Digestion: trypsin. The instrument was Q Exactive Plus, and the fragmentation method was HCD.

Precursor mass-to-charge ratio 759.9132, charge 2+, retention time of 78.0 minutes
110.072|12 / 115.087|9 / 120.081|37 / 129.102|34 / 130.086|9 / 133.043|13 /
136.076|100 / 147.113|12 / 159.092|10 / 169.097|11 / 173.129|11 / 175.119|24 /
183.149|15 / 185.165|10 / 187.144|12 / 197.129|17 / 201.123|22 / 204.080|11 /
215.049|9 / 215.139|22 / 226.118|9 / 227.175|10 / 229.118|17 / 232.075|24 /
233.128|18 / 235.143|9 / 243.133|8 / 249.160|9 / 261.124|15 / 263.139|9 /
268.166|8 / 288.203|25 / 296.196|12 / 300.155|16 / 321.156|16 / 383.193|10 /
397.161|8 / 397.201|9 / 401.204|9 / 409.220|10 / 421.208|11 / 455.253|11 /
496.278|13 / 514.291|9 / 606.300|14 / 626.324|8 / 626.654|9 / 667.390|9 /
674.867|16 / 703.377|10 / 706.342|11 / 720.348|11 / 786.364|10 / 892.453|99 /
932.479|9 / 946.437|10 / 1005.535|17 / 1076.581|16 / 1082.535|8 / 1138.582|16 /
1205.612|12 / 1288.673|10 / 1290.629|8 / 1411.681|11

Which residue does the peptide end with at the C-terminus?
R (arginine).

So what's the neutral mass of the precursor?
Subtract 1.00728 from the m/z and multiply the result by 2: 1517.812 Da.

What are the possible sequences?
{"LTVEALPTVADAYR": "99%"}

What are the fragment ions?
imm(Y) 136.08
y1 175.12
a2 187.14
b2-18 197.13
b2 215.14
b3-18 296.20
VEA internal 300.16
y2-17 321.16
TVEA internal 401.20
y3 409.22
b5-18 496.28
b5 514.29
y13^2+ 703.38
y8 892.45
y9 1005.54
y10 1076.58
y11 1205.61

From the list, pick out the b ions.
b2 and b5.

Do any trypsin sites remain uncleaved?
No site was missed.

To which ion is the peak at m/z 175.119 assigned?
m/z 175.119 is assigned as y1, that is, the last residue (R), charge 1+.